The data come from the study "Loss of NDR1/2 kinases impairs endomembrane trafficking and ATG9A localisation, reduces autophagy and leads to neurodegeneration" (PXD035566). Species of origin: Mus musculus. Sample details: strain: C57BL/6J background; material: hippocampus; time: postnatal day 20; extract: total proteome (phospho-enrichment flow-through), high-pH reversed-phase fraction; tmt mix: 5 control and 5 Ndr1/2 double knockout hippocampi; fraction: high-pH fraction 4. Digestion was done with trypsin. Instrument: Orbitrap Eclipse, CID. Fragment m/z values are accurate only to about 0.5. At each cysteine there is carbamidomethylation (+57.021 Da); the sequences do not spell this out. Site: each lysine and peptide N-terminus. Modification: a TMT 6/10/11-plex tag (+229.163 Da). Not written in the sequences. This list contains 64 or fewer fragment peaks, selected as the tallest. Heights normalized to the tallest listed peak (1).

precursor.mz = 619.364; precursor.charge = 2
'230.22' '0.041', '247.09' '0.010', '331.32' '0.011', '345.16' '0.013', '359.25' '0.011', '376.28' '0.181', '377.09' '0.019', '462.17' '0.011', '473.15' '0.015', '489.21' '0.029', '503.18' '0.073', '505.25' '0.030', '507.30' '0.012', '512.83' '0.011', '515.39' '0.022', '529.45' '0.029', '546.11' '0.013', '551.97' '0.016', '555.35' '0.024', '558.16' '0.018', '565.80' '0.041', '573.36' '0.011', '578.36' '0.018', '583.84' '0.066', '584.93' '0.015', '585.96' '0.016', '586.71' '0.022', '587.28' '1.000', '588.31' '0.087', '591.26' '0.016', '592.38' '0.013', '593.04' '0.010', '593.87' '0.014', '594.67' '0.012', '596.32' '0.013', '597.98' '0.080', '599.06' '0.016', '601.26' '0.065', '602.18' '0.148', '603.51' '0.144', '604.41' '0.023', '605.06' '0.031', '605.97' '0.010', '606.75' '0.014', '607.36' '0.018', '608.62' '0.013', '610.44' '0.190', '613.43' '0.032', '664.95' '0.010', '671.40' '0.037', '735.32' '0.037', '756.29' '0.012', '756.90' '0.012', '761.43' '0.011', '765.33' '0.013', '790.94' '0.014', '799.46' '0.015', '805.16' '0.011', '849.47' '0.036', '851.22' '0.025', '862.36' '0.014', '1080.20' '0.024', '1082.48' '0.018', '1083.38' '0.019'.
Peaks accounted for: y1 = 376.28 | y2 = 489.21 | y3 = 588.31 | y4 = 735.32 | b3 = 503.18 | parent-H2O++ = 610.44 | y1 13C = 377.09
Peptide candidates:
1. TGDM[+15.9949]VLK (99%)
Mods: oxidation on M4
Elemental formula: C48[13C]8H98N10[15N]2O16S
Calculated mass: 1236.7154 Da
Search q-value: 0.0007
Order not fixed by the main ion series: T1-D3